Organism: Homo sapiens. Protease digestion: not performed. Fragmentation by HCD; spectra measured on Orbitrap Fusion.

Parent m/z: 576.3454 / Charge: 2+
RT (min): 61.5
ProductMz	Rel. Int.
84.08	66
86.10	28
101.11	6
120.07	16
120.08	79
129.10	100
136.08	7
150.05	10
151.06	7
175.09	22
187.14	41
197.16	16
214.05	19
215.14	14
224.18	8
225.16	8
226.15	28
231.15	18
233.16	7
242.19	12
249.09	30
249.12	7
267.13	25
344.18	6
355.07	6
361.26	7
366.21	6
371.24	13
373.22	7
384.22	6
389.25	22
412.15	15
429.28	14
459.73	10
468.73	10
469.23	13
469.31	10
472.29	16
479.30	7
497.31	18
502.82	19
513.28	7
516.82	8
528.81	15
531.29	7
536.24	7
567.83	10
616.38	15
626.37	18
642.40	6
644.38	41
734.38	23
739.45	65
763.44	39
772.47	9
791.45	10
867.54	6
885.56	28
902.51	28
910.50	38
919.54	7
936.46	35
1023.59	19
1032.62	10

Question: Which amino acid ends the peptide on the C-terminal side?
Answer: Threonine, T.

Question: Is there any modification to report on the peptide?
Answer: No, nothing to report.

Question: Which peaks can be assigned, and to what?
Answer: y1 +T (120.07); y2 +F (267.13); y7 (763.44); y8 +F (910.50); y9 +L (1023.59); b2 +KL (242.19); b3 +F (389.25); b7 (772.47); b8 +I (885.56); b9 +F (1032.62); b9 2+ (516.82); y2-H2O (249.12); b2-H2O (224.18); b2-NH3 (225.16); b3-H2O (371.24); b8-H2O (867.54); a1 (101.11); a3 (361.26); prec-NH3 2+ (567.83); int. FPK (373.22); int. PKGT (384.22); int. PKGTI (497.31); int. PKGTIF (644.38); K-NH3 immonium (84.08); L/I immonium (86.10); F immonium (120.08)

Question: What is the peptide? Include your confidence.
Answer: KLFPKGTIFT
Chance of being right: 0.99
Apparently also in the isolation window: TM[+15.9949]YPGLPSRL (2+), giving b2 (249.09); b3 (412.15); y4 (472.29); y6 (642.40); y7 (739.45); y8 (902.51)